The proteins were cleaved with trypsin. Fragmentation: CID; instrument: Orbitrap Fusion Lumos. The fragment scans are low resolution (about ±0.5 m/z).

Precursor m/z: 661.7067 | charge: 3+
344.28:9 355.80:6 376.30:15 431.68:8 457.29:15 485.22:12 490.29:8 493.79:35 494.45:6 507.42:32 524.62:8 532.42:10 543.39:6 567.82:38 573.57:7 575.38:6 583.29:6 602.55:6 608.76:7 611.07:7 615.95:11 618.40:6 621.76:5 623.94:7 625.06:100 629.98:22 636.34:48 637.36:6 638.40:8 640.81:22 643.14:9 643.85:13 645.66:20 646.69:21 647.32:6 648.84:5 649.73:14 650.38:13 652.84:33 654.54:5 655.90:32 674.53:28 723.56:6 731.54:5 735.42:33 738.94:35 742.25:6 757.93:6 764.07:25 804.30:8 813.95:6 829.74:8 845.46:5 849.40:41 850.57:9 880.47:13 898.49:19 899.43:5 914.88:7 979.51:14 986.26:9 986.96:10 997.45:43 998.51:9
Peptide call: (+229.16)-NIPVGSTVHNVEMK(+229.16)
Posterior probability: 99%
PTMs: a TMT 6/10/11-plex tag on the N-terminus and a TMT 6/10/11-plex tag on K14 | Elemental formula: C81[13C]8H149N21[15N]2O25S | Calculated monoisotopic mass: 1982.1025 Da | Precursor mass error: -2.1 ppm | Intensity explained: 62% | Cleavages seen: 9 of 13 | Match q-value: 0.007 | Observed mass: 1982.098 Da | Order not fixed by the main ion series: P3-T7
Peak labels: 344.28 [b1], 376.30 [y1], 457.29 [b2], 490.29 [y2-NH3 or b8-H2O^2], 493.79 [y6^2], 507.42 [y2], 543.39 [y7^2], 567.82 [b9^2], 615.95 [b10-H2O^2], 618.40 [y3-H2O], 625.06 [b10^2], 636.34 [y3], 655.90 [p-H2O^3], 674.53 [b11^2], 735.42 [y4], 738.94 [b12^2], 764.07 [y12^2], 804.30 [b13^2], 849.40 [y5], 850.57 [y5 iso1], 880.47 [b7-H2O], 898.49 [b7], 899.43 [b7 iso1], 997.45 [b8], 998.51 [b8 iso1]